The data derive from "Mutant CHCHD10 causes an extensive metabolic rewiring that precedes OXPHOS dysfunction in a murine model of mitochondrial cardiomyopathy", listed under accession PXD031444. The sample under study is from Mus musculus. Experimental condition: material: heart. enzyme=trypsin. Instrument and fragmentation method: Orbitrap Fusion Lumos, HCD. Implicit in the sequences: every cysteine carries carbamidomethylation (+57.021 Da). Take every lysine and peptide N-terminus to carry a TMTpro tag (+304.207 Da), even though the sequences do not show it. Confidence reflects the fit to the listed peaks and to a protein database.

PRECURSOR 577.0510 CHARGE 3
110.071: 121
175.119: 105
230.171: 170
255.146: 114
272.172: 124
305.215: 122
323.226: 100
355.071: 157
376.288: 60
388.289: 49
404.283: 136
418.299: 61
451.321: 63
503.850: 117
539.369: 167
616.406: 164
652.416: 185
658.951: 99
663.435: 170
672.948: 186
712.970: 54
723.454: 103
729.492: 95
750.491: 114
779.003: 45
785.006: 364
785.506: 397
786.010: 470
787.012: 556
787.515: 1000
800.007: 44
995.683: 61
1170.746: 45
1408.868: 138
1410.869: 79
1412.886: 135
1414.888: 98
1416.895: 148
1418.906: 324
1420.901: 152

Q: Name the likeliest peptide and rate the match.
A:
  VGLKAPGIIPR (0.99)

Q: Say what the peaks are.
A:
| m/z | ion |
|---|---|
| 175.12 | y1 |
| 255.15 | y2-NH3 |
| 272.17 | y2 |
| 305.22 | whole tag |
| 376.29 | a1 |
| 404.28 | b1 |
| 503.85 | b4++ |
| 539.37 | b5++ |
| 616.41 | b7++ |
| 652.42 | y6 |
| 663.44 | y10++ |
| 672.95 | b8++ |
| 723.45 | y7 |
| 729.49 | b9++ |

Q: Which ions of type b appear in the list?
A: b1, b4, b5, b7, b8 and b9.